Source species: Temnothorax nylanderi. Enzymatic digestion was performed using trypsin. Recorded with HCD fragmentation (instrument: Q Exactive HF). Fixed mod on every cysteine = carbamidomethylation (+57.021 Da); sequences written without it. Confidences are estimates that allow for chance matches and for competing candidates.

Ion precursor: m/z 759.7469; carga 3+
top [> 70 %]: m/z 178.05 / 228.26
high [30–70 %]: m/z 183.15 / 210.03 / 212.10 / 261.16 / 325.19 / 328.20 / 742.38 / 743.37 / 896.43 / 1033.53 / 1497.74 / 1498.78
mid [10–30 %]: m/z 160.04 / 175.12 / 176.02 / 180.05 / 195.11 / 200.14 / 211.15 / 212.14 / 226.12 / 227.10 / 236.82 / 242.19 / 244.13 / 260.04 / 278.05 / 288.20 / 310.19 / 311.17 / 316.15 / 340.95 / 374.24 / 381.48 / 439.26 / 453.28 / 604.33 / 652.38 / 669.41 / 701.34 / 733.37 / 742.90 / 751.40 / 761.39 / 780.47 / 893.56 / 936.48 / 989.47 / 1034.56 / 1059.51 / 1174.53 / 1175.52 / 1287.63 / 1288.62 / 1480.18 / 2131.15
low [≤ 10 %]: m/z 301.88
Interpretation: KAQPNLKPLLDYYETELNK
Match confidence: near certain
Next best: none
Molecular formula: C104H165N25O32 | Calculated monoisotopic mass: 2276.2052 Da | Intensity explained: 37% | Backbone bonds with an ion: 14 of 18 | Observed mass: 2276.219 Da
Assignments: y2 = 261.16, y3 = 374.24, y5 = 604.33, y6 = 733.37, y7 = 896.43, y8 = 1059.51, y9 = 1174.53, y10 = 1287.63, y12 = 1497.74, b2 = 200.14, b3 = 328.20, b6 = 652.38, b7 = 780.47, b8^2+ = 439.26, b18 = 2131.15, y2-NH3 = 244.13, b3-H2O = 310.19, b3-NH3 = 311.17, int(PNL) = 325.19, int(PNLK) = 453.28, y9 isotope = 1175.52